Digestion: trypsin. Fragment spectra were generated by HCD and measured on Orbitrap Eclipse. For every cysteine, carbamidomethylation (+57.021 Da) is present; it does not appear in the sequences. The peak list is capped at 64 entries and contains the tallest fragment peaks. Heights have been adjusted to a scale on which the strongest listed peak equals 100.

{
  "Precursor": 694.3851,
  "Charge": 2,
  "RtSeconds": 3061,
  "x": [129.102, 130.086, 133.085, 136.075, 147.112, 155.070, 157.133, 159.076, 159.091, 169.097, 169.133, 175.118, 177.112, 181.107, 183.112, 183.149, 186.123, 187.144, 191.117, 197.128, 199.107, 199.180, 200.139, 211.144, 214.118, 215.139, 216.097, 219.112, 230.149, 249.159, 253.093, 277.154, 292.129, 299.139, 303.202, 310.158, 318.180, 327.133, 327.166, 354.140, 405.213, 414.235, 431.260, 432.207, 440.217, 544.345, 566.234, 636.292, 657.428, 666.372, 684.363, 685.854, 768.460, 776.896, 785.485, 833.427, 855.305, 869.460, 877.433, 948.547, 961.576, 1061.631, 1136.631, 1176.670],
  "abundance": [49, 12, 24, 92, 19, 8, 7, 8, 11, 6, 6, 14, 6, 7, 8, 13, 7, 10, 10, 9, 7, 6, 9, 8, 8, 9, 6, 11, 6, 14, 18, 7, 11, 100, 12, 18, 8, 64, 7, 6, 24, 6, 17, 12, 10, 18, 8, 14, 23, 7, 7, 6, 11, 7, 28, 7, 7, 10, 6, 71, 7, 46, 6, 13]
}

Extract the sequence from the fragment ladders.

The precursor appears at m/z 694.3851 with charge 2+; its neutral mass is 1386.756 Da.

In the y series, reading runs from the C-terminus and begins at water plus a proton (19.018):
y1 147.112: +128.094 = K
y? 303.202: +156.090 = a gap consistent with R, or G + V
y? 431.260: +128.058 = Q
y? 544.345: +113.085 = L/I
y? 657.428: +113.083 = L/I
y? 785.485: +128.057 = Q
y? 948.547: +163.062 = Y
y? 1061.631: +113.084 = L/I
MH+ minus the last y ion: 326.13 = a mass that would fit Y + Y

Starting from a proton (1.007), the b series reads from the N-terminus:
b2 327.133: +326.126 = a mass that would fit Y + Y
b3 440.217: +113.084 = L/I

That gives [gap 326.126]LYQLLQ[gap 156.090]K; these steps do not settle the rest. I and L are not distinguished.

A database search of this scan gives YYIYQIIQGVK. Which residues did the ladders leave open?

326.126 = YY (calculated 326.127)
156.090 = GV (calculated 156.090)
Its calculated mass is 1386.755 Da, and the precursor gives 1386.756.

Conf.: 99%
Annotation:
129.102	y1-H2O
130.086	y1-NH3
136.075	immonium Y
147.112	y1
249.159	internal YI-CO
277.154	internal YI
292.129	internal YQ
299.139	a2
303.202	y3
327.133	b2
405.213	internal IYQ
414.235	y4-NH3
431.260	y4
440.217	b3
544.345	y5
657.428	y6
768.460	y7-NH3
785.485	y7
948.547	y8
1061.631	y9